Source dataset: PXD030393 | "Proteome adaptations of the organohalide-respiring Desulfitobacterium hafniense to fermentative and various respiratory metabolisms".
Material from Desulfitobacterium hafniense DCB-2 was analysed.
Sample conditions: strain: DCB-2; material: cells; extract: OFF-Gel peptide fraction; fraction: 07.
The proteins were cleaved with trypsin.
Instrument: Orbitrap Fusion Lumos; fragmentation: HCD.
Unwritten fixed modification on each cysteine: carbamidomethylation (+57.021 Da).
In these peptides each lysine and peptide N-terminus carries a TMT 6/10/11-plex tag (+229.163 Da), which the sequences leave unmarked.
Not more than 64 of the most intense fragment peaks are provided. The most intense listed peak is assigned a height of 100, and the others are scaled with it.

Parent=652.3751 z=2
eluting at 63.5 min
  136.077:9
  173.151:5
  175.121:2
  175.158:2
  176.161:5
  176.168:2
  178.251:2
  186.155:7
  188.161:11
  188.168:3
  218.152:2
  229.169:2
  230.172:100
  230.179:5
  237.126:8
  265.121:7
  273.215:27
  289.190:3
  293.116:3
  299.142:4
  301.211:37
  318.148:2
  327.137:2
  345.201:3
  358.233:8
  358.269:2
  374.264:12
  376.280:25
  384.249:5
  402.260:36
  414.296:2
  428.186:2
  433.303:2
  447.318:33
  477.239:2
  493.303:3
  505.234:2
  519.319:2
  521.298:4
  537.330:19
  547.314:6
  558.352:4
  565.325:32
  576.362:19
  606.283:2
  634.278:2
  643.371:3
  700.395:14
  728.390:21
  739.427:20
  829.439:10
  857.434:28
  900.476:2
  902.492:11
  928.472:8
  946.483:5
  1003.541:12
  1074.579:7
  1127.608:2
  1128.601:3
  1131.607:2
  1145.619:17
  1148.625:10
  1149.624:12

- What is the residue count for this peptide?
  Length: 7 residues.

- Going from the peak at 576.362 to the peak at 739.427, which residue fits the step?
  The separation is 163.065, consistent with tyrosine (Y) at residue mass 163.063.

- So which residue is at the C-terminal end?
  K, that is, lysine.

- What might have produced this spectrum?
  ATYYEAK
ID confidence: firm
Other possibilities: none in contention

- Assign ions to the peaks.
  230.172	cleaved tag
301.211	b1
402.260	b2
447.318	y2
565.325	b3
857.434	b5
273.215	a1
376.280	y1
728.390	b4
739.427	y4
537.330	a3
576.362	y3
700.395	a4
374.264	a2
1003.541	y6
902.492	y5
829.439	a5
136.077	Y immonium
928.472	b6
237.126	TY-CO internal
265.121	TY internal
547.314	b3-H2O
384.249	b2-H2O
558.352	y3-H2O
299.142	YY-CO internal
293.116	YE internal
643.371	parent-H2O++
358.269	y1-H2O
327.137	YY internal
900.476	a6
428.186	TYY internal

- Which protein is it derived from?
  Alkylhydroperoxidase like protein, AhpD family (Dhaf_3862, B8FS90), residues 2 to 8.

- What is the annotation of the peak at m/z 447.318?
  The signal at m/z 447.318 corresponds to y2, namely the last 2 residues (AK), charge 1+.

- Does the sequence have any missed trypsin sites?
  None present.